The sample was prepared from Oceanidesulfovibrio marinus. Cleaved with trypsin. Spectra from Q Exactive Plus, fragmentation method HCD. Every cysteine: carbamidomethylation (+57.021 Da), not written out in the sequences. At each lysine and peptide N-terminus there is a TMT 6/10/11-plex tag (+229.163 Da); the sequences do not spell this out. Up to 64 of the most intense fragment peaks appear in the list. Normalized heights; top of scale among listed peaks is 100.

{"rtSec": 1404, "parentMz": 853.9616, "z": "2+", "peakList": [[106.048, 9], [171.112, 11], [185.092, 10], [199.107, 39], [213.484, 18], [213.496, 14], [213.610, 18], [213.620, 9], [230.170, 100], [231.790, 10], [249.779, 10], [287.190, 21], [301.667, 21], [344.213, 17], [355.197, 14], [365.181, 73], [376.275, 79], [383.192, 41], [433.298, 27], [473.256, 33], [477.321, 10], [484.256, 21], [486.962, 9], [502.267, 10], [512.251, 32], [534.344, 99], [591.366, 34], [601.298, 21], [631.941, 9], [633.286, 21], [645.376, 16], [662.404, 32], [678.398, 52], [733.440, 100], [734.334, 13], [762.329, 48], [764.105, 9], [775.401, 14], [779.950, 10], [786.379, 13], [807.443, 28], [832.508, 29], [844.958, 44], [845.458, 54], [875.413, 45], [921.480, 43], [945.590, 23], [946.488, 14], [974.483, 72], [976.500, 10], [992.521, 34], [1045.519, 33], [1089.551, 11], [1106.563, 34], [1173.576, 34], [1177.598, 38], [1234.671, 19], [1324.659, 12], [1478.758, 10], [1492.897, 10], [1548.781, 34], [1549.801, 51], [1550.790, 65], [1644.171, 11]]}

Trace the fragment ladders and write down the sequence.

Since the precursor at m/z 853.9616 has charge 2+, its neutral mass is 1705.909 Da.

From the C-terminus, the y series, with water plus one proton (19.018) as its origin:
y1 376.275: +357.257 = K(+229.16)
y2 477.321: +101.046 = T
y3 534.344: +57.023 = G
y4 662.404: +128.060 = Q
y5 733.440: +71.036 = A
y6 832.508: +99.068 = V
y7 945.590: +113.082 = L/I
y9 1234.671: +289.081 = tentatively C(+57.02) + E, order unknown
Difference between MH+ and the last y ion: 472.24 = tentatively D + Q, or E + N, or G + W, after taking off the terminal +229.16, order unknown

Series: b; read from: N-terminus; start: a proton (1.007):
b1 287.190: +286.183 = G with the terminal +229.16
b2 344.213: +57.023 = G
b3 473.256: +129.043 = E
b4 633.286: +160.030 = C(+57.02)
b5 762.329: +129.043 = E
b6 875.413: +113.084 = L/I
b7 974.483: +99.070 = V
b8 1045.519: +71.036 = A
b9 1173.576: +128.057 = Q
End of the b ladder to MH+ - H2O: 515.33 = a gap (residues unknown)

We match the spectrum to GGECELVAQGTK, calculated mass 1705.907 Da. Caveat: nothing in these steps tells L from I.

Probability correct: 99%
Fragment assignments: {"y1": 376.275, "y2": 477.321, "y3": 534.344, "y4": 662.404, "y5": 733.440, "y6": 832.508, "y7": 945.590, "y9": 1234.671, "b1": 287.190, "b2": 344.213, "b3": 473.256, "b4": 633.286, "b5": 762.329, "b6": 875.413, "b7": 974.483, "b8": 1045.519, "b9": 1173.576, "y4-17": 645.376, "a5": 734.334, "a7": 946.488, "precursor-18^2+": 844.958, "VA internal": 171.112, "cleaved tag": 230.170, "precursor-18^2+ isotope": 845.458}